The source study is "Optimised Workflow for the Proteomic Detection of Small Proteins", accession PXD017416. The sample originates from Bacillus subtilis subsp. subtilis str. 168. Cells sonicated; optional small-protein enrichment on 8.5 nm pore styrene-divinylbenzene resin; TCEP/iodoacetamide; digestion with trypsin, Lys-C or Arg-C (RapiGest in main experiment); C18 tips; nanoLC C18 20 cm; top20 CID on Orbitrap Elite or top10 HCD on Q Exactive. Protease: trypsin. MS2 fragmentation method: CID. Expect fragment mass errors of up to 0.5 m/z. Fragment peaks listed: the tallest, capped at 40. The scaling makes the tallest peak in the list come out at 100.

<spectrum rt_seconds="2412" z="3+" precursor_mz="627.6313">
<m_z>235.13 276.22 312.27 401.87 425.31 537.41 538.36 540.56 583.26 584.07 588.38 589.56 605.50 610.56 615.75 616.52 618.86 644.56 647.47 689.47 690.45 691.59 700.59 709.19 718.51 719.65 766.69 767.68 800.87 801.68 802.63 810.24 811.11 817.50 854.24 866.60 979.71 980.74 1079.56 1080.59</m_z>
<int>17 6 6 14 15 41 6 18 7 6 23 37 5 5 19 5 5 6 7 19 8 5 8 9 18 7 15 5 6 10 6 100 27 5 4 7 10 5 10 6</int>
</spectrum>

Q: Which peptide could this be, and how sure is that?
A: DFSDEKIEDLTYLHR, probability 90%

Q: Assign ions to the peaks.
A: 312.27 is y2, 425.31 is y3, 588.38 is y4, 689.47 is y5, 401.87 is y6++, 644.56 is y10++, 709.19 is y11++, 766.69 is y12++, 810.24 is y13++, 589.56 is y14+++, 1079.56 is b9, 647.47 is b11++, 854.24 is b14++, 817.50 is b7-H2O, 235.13 is a2, 540.56 is b9++ or y13+++, 690.45 is y5 M+1, 1080.59 is b9 M+1

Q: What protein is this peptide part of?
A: UPF0435 protein YfkK (yfkK, O35019), residues 32 to 46.